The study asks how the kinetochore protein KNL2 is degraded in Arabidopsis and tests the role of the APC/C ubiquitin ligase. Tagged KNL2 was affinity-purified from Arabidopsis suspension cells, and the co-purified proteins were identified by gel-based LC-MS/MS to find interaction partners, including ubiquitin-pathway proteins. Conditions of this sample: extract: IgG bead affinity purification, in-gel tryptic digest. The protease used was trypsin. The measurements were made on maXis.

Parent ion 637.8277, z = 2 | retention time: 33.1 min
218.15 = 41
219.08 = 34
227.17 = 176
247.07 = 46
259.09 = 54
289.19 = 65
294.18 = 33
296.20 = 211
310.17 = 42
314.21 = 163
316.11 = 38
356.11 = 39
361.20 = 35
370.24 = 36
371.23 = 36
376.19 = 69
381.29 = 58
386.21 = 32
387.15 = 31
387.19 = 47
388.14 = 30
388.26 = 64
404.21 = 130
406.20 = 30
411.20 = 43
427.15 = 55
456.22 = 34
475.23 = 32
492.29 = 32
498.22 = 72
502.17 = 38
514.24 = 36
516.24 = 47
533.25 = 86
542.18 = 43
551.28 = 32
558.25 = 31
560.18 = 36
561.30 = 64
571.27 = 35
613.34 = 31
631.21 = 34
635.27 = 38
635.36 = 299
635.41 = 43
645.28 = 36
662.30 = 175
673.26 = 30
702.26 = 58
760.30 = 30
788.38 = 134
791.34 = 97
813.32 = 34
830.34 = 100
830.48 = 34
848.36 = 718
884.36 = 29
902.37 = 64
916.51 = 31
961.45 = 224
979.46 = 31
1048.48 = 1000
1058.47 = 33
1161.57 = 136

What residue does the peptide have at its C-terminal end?
Lysine, symbol K.

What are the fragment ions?
y2+ +AK 218.15, y3+ +A 289.19, y4+ +D 404.21, y5+ +E 533.25, y6+ +E 662.30, y7+ +E 791.34, y8+ +G 848.36, y9+ +L 961.45, y10+ +S 1048.48, y11+ +L 1161.57, b2+ +IL 227.17, b3+ +S 314.21, y4-H2O+ 386.21, y4-NH3+ 387.19, y5-NH3+ 516.24, y6-NH3+ 645.28, y8-H2O+ 830.34, b3-H2O+ 296.20, int(EE) 259.09, int(GEE) 316.11, int(LSLG) 371.23, int(EDAA) 387.15, int(EEE) 388.14

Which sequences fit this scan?
ILSLGEEEDAAK (confident, 99%)